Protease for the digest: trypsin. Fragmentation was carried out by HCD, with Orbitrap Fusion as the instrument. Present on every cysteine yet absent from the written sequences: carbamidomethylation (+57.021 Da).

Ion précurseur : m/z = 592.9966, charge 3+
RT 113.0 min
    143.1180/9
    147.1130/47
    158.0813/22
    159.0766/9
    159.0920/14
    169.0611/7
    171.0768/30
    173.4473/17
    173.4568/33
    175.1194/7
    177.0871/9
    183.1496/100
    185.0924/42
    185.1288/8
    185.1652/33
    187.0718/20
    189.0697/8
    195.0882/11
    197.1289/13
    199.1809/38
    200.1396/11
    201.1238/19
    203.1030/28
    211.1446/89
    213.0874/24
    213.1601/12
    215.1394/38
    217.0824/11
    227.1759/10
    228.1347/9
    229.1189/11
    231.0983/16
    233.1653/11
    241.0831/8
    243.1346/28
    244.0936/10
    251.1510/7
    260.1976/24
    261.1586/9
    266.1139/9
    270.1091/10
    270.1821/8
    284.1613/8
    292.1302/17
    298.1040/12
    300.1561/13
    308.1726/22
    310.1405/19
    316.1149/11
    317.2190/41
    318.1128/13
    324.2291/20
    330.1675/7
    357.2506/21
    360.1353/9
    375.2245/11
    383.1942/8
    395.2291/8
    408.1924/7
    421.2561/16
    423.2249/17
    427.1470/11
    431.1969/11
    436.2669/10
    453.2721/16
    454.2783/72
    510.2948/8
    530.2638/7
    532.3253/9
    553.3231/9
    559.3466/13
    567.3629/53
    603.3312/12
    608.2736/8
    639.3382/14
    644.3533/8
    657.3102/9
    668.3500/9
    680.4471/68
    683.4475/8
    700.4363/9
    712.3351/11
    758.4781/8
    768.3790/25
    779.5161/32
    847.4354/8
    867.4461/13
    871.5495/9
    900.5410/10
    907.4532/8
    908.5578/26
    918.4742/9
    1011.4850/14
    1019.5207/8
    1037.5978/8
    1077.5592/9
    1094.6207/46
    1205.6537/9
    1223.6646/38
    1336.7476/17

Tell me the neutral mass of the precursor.
The expression (m/z − 1.00728) × 3 evaluates to 1775.968 Da.

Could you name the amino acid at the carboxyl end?
It is lysine (K).

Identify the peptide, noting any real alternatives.
ETPLIEGEEVILHGIK (confidence 99%)

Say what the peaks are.
147.1130 (y1), 260.1976 (y2), 317.2190 (y3), 454.2783 (y4), 567.3629 (y5), 680.4471 (y6), 779.5161 (y7), 908.5578 (y8), 1037.5978 (y9), 1094.6207 (y10), 1223.6646 (y11), 1336.7476 (y12), 231.0983 (b2), 436.2669 (y4-H2O), 510.2948 (y9-H2O++), 1205.6537 (y11-H2O), 603.3312 (y11-H2O++), 213.0874 (b2-H2O), 310.1405 (b3-H2O), 423.2249 (b4-H2O), 203.1030 (a2), 300.1561 (a3), 298.1040 (int. EGE-H2O), 308.1726 (int. LHG), 316.1149 (int. EGE), 324.2291 (int. PLI), 421.2561 (int. ILHG), 453.2721 (int. PLIE), 639.3382 (int. PLIEGE)

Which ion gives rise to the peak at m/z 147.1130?
For m/z 147.1130, the assignment is y1: the last residue (K), charge 1+.

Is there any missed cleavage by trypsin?
No missed sites.

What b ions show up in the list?
b2.